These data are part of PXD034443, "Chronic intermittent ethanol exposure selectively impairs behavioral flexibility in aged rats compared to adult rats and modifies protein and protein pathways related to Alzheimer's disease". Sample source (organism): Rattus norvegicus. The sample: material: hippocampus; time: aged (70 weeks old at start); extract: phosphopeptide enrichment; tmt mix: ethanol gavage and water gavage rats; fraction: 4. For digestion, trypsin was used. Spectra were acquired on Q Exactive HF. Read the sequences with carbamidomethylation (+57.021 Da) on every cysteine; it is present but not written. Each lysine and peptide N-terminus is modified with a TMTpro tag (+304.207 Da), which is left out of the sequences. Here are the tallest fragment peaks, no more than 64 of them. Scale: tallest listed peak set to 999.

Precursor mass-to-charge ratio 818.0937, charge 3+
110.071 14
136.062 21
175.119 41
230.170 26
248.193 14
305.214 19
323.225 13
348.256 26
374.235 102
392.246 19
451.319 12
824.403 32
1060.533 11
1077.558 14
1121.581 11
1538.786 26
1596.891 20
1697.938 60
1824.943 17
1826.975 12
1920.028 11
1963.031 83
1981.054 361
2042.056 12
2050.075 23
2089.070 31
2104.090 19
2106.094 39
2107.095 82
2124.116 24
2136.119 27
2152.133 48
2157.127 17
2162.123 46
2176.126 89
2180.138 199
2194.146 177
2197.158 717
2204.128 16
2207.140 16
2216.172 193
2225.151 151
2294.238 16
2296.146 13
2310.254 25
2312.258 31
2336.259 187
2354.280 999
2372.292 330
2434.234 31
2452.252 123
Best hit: S[+79.9663]PGETSKPRPFAGGGYR
Confidence in the match: strong
Mods: phosphorylation on S1 | Error: +1.5 ppm | Share of listed intensity explained: 17% | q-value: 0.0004 | Protein's organism: Rattus norvegicus | Residues whose order the peaks leave open: P2-G3, S6-K7, P8-R9, P10-Y16
Peak identities: y_1 175.119, whole tag 305.214, y_8 824.403, y_10-NH3 1060.533, y_10 1077.558, y_12 1596.891, y_13 1697.938, y_14 1826.975, y_16-H2O 1963.031, y_16 1981.054, parent 2452.252